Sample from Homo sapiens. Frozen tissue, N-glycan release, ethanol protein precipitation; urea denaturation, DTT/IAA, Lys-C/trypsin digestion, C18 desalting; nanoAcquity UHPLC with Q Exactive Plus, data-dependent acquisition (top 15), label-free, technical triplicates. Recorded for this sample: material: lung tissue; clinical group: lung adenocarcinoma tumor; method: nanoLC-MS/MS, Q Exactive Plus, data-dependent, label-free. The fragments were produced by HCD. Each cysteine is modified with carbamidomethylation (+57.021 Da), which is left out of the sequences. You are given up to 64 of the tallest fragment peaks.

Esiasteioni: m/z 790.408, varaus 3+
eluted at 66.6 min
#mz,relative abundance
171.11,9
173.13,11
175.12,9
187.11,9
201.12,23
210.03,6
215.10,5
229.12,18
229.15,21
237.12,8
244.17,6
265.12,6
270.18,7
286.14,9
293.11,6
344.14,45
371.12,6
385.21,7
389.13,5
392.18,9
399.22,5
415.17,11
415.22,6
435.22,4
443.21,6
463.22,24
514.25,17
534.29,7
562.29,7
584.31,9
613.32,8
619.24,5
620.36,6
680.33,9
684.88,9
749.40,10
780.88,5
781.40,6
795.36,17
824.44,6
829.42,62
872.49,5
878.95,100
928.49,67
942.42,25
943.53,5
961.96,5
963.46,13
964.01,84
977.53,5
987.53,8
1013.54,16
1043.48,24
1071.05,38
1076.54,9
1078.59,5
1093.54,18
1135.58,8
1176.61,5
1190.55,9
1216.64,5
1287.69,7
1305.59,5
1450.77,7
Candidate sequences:
#1 VEDVAVVCEETALITRPGAPSR 99%
Molecular formula: C100H169N29O35S
From protein: N(G),N(G)-dimethylarginine dimethylaminohydrolase 1 (DDAH1, O94760)
Location: 77-98
Neutral mass: 2368.202 Da
Residues whose order the peaks leave open: T11-R16, P17-S21
Identified fragments:
| m/z | ion |
|---|---|
| 175.12 | y1+ |
| 584.31 | y6+ |
| 620.36 | y12++ |
| 684.88 | y13++ |
| 749.40 | y14++ |
| 829.42 | y15++ |
| 878.95 | y16++ |
| 928.49 | y17++ |
| 964.01 | y18++ |
| 1013.54 | y19++ |
| 1071.05 | y20++ |
| 1135.58 | y21++ |
| 229.12 | b2+ |
| 344.14 | b3+ |
| 443.21 | b4+ |
| 514.25 | b5+ |
| 613.32 | b6+ |
| 824.44 | y8-NH3+ |
| 201.12 | a2+ |
| 171.11 | int. VA |
| 187.11 | int. DV-CO |
| 215.10 | int. DV |
| 270.18 | int. VAV |
| 286.14 | int. DVA |
| 385.21 | int. DVAV |